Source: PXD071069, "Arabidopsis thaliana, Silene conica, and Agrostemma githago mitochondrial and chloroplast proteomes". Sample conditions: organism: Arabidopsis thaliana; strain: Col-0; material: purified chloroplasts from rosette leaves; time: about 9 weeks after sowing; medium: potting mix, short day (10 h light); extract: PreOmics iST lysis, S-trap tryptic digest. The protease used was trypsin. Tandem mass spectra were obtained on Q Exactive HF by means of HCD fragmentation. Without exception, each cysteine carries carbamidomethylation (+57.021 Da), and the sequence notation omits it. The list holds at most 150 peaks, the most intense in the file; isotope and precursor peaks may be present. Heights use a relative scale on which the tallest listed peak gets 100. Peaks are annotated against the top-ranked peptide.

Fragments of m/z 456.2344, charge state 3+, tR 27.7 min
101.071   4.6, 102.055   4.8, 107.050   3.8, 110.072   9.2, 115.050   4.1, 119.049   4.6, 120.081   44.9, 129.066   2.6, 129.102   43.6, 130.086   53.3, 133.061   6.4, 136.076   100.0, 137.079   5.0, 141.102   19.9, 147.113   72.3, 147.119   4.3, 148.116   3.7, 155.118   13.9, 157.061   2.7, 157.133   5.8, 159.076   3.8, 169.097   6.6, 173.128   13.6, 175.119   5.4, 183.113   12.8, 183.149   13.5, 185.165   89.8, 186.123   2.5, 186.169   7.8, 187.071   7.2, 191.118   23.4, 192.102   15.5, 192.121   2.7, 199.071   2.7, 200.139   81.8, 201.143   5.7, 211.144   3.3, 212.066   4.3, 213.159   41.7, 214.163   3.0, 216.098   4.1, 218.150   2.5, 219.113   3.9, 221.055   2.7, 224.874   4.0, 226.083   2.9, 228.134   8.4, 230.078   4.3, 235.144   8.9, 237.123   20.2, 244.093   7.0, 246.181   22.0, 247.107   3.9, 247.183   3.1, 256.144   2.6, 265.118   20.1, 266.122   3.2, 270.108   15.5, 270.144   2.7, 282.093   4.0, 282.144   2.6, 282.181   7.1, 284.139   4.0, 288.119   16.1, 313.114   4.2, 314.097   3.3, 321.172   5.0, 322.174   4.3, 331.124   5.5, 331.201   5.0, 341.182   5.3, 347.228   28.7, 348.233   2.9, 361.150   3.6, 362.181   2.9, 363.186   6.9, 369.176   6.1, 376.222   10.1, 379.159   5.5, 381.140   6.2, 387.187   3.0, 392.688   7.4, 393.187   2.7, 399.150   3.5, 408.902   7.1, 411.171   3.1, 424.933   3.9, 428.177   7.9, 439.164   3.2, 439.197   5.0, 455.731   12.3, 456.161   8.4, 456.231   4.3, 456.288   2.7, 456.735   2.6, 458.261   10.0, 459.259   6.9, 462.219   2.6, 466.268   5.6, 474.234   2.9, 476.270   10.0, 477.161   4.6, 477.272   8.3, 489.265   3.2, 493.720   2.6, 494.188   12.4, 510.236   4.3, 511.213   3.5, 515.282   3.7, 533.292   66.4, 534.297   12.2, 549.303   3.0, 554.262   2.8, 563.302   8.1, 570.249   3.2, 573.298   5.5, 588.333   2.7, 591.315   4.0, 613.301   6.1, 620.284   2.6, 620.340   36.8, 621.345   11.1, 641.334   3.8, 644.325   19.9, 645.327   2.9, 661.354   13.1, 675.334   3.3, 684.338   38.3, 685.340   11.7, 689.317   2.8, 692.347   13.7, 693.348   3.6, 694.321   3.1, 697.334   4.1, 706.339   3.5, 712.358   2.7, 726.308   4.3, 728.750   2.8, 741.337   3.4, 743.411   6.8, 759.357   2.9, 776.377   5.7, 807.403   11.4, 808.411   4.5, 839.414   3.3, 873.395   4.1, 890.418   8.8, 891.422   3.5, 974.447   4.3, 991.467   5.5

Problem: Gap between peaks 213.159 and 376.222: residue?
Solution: The interval measures 163.063 and matches tyrosine (Y), residue mass 163.063.

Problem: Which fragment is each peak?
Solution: imm. Q at 101.071, imm. E at 102.055, y1-H2O at 129.102, y1-NH3 at 130.086, imm. Y at 136.076, imm. Y 13C at 137.079, y1 at 147.113, y1 13C at 148.116, GE-CO internal at 159.076, a2 at 185.165, a2 13C at 186.169, GE internal at 187.071, b2 at 213.159, b2 13C at 214.163, TN internal at 216.098, ND internal at 230.078, YT-CO internal at 237.123, DQ internal at 244.093, y2 at 246.181, YT-H2O internal at 247.107, y2 13C at 247.183, YT internal at 265.118, YT internal 13C at 266.122, GET-H2O internal at 270.108, GET internal at 288.119, TND-H2O internal at 313.114, TND internal at 331.124, y3 at 347.228, y3 13C at 348.233, YTN-H2O internal at 361.150, b3 at 376.222, YTN internal at 379.159, GETV internal at 387.187, precursor+++ at 456.231, y4-H2O at 458.261, y4 at 476.270, YTND internal at 494.188, y5-H2O at 515.282, y5 at 533.292, y5 13C at 534.297, b5-H2O at 573.298, b5 at 591.315, y6-NH3 at 644.325, y6-NH3 13C at 645.327, y6 at 661.354, b6-NH3 at 689.317, b6 at 706.339, y7-NH3 at 759.357, y7 at 776.377, y8 at 890.418, y8 13C at 891.422, y9-NH3 at 974.447, y9 at 991.467

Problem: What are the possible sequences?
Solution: LVYTNDQGETVK (near certain, 99%)

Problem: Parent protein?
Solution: Ferredoxin--NADP reductase, leaf isozyme 2, chloroplastic (LFNR2, Q8W493, Arabidopsis thaliana), residues 173 to 184 (other genes whose proteins hold it: 2).

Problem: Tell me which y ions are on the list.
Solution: y1, y2, y3, y4, y5, y6, y7, y8 and y9.

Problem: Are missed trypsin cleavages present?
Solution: No missed cleavages.